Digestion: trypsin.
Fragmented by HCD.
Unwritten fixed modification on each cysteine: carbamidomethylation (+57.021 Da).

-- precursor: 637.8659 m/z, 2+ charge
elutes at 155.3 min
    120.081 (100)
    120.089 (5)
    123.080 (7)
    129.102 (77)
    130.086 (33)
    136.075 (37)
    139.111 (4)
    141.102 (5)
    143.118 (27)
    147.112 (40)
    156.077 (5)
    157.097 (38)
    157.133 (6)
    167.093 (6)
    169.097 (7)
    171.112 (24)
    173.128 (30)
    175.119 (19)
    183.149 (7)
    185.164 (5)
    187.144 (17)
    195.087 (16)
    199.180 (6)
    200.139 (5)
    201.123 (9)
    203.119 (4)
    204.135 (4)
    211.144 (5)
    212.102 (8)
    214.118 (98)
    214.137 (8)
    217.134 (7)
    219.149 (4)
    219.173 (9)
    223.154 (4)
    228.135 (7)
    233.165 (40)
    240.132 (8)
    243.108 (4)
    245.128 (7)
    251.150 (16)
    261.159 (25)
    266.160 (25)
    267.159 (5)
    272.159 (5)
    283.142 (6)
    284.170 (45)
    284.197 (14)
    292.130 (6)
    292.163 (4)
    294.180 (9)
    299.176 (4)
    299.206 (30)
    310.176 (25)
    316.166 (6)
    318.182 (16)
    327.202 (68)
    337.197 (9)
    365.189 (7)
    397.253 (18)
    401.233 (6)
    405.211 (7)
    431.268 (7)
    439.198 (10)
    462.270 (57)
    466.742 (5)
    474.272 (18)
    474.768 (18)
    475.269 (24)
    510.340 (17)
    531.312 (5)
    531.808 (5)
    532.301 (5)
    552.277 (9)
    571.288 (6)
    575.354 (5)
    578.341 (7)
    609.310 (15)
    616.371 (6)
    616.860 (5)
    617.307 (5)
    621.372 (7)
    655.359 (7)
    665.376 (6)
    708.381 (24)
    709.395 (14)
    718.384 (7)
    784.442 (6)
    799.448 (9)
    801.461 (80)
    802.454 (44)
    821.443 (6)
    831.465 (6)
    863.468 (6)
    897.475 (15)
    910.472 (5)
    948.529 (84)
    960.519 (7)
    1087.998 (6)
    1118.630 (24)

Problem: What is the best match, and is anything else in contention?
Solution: [+43.0058]-LGLFYQLLHK
Confidence in the match: high

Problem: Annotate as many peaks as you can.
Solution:
imm. F	120.081
a1	129.102
y1-NH3	130.086
imm. Y	136.075
int GL-CO	143.118
y1	147.112
b1	157.097
int GL	171.112
b2	214.118
int LH-CO	223.154
int LF-CO	233.165
int LH	251.150
int LF	261.159
y2-H2O	266.160
y2	284.170
int YQ	292.130
a3	299.206
int GLF	318.182
b3	327.202
y3	397.253
y6++	401.233
int YQL	405.211
int FYQ	439.198
b4	474.272
y7++	474.768
y4	510.340
y8++	531.312
int LFYQ	552.277
y5-NH3	621.372
y6-NH3	784.442
y6	801.461
y7	948.529
y9	1118.630

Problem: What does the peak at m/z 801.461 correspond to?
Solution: Assignment for m/z 801.461: y6, i.e. the last 6 residues (YQLLHK), charge 1+.

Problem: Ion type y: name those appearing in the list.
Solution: y1, y2, y3, y4, y6, y7, y8 and y9.